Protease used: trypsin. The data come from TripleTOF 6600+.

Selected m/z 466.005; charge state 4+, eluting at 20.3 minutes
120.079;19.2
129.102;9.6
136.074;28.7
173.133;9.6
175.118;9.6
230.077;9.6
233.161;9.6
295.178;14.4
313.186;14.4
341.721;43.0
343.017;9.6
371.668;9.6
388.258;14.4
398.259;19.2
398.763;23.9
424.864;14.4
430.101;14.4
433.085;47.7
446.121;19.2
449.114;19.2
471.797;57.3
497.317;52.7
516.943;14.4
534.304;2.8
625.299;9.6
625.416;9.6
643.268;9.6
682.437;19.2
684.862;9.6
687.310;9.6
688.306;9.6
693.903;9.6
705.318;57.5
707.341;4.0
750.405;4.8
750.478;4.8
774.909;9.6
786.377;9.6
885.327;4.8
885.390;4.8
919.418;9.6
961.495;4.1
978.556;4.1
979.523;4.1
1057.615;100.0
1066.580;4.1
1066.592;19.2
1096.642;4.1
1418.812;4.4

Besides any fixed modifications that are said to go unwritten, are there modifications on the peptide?
No, none to report.

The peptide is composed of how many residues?
Length: 16 residues.

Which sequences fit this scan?
QALYDNVDFLGKPPKR
ID confidence: 99%
Next best: none close

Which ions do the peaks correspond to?
1057.615 y9; 705.318 b6; 471.797 y8++; 497.317 y4; 341.721 y6++; 136.074 Imm-Y; 120.079 Imm-F; 398.259 y7++; 682.437 y6; 295.178 b3-H2O; 313.186 b3; 516.943 y13+++; 175.118 y1; 230.077 internal DN; 625.416 y5; 684.862 y12-NH3++; 687.310 b6-H2O; 774.909 y13++; 786.377 b7-H2O; 919.418 b8

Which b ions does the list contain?
b3, b6 and b8.

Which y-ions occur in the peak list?
y1, y4, y5, y6, y7, y8, y9 and y13.